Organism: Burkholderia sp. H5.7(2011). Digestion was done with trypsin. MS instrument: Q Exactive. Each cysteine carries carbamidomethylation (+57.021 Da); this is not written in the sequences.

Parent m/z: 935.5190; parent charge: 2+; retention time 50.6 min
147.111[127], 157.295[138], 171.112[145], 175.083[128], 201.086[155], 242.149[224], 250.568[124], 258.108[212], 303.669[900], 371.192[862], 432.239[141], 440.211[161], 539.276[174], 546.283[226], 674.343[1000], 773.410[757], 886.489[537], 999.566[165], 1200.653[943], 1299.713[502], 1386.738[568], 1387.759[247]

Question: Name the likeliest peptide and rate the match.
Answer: LGAELSVSNLLVGANDAVK - 99%

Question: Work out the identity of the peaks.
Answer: y1 (147.111) | b2 (171.112) | internal AE (201.086) | b3 (242.149) | internal GAE (258.108) | b4 (371.192) | y4 (432.239) | y5 (546.283) | y7 (674.343) | y8 (773.410) | y9 (886.489) | y10 (999.566) | y12 (1200.653) | y13 (1299.713) | y14 (1386.738)

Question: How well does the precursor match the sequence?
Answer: Using the theoretical m/z of 935.5176, one obtains an error of +1.4 ppm.

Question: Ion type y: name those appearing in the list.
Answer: y1, y4, y5, y7, y8, y9, y10, y12, y13 and y14.